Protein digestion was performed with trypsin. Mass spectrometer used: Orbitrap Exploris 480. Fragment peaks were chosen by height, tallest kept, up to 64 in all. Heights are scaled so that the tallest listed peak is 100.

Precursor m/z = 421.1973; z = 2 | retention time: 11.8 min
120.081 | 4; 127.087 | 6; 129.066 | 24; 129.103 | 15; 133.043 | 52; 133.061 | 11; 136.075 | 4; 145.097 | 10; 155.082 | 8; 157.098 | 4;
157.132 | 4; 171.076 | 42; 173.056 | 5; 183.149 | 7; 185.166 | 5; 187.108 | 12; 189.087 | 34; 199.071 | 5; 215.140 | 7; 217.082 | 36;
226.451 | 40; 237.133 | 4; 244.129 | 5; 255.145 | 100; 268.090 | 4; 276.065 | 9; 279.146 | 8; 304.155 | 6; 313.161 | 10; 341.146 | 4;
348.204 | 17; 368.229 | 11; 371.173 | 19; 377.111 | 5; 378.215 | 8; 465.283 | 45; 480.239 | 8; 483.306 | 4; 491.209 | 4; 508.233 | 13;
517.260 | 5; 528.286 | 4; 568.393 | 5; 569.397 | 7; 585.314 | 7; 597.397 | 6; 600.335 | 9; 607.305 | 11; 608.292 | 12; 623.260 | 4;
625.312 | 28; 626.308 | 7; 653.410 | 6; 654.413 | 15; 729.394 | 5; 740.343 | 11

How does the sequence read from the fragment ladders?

Precursor: m/z 421.1973; charge: 2+; neutral mass: 840.380 Da.

Starting from water plus a proton (19.018), the y series reads from the C-terminus:
y2 255.145: +236.127 = tentatively H + V, order unknown
y3 368.229: +113.084 = L/I
y4 465.283: +97.054 = P
y5 625.312: +160.029 = C(+57.02)
y6 740.343: +115.031 = D
Spacing between the final y ion and MH+: 101.04 = T

Take a proton (1.007) as the start and read the b series from the N-terminus:
b2 217.082: +216.075 = tentatively D + T, or E + S, order unknown
b3 377.111: +160.029 = C(+57.02)

Partial sequence: TDC[Carbamidomethyl]PL[gap 236.127]. L stands for leucine or isoleucine, which have the same mass.

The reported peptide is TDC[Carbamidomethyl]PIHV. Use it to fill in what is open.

HV accounts for the 236.127 gap (calc. 236.127).
The peptide's calculated mass is 840.380 Da.

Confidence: 0.98
Peak annotations: 133.043 immonium C(cam); 189.087 a2; 199.071 b2-H2O; 217.082 b2; 237.133 y2-H2O; 255.145 y2; 313.161 y5^2+; 348.204 int PIH; 368.229 y3; 371.173 int C[Carbamidomethyl]PI; 377.111 b3; 465.283 y4; 508.233 int C[Carbamidomethyl]PIH; 625.312 y5; 740.343 y6